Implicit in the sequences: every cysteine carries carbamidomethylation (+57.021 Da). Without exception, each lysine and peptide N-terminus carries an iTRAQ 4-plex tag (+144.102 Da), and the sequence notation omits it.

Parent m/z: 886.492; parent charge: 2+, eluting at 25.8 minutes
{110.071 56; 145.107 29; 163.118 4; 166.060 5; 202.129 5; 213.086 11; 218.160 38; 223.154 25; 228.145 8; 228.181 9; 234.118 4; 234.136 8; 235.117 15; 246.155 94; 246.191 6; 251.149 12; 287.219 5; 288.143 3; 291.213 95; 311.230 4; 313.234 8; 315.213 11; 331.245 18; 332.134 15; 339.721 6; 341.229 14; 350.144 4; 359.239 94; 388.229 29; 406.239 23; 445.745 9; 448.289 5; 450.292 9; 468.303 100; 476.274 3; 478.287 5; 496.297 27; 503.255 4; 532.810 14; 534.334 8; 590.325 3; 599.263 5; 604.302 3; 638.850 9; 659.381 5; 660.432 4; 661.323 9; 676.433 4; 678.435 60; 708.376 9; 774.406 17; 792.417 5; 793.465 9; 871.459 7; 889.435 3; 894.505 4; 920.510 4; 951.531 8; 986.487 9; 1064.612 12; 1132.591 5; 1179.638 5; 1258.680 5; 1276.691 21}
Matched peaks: 291.21 (y1 +K), 406.24 (y2 +D), 678.44 (y3 +K), 793.47 (y4 +D), 894.51 (y5 +T), 951.53 (y6 +G), 1064.61 (y7 +L), 532.81 (y7^2+), 1179.64 (y8 +D), 590.33 (y8^2+), 1276.69 (y9 +P), 638.85 (y9^2+), 246.16 (b1 +T), 359.24 (b2 +L), 496.30 (b3 +H), 708.38 (b5 +PD), 388.23 (y2-H2O), 660.43 (y3-H2O), 1258.68 (y9-H2O), 341.23 (b2-H2O), 478.29 (b3-H2O), 218.16 (a1), 331.25 (a2), 468.30 (a3), 213.09 (internal PD), 223.15 (internal LH-CO), 235.12 (internal HP), 251.15 (internal LH), 350.14 (internal HPD), 503.26 (internal DKD), 599.26 (internal PDLGTD), 604.30 (internal TDKD), 110.07 (imm(H)), 145.11 (intact tag)
Plausible peptides:
1. TLHPDLGTDKDK 99%
Chemical formula: C69[13C]9H130N19[15N]3O24
Calculated mass: 1770.9841 Da
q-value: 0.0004
Source protein: L-lactate dehydrogenase A chain (LDHA, P00338)
Measured neutral mass: 1770.969 Da
Residues the ladder does not order: none

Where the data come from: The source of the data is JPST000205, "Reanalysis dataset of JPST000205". Material from Homo sapiens was analysed. iTRAQ 4-plex labelled peptides from HCT116 clones, SCX fractionation, reversed-phase LC-MS/MS on LTQ Orbitrap Velos with HCD (and CID) fragmentation. Sample conditions: strain: HCT116; material: cells; health: colorectal cancer; itraq mix: metastatic clone (116, 117) vs non-metastatic parent clone (114, 115). Enzyme: trypsin. The instrument used was LTQ Orbitrap Velos.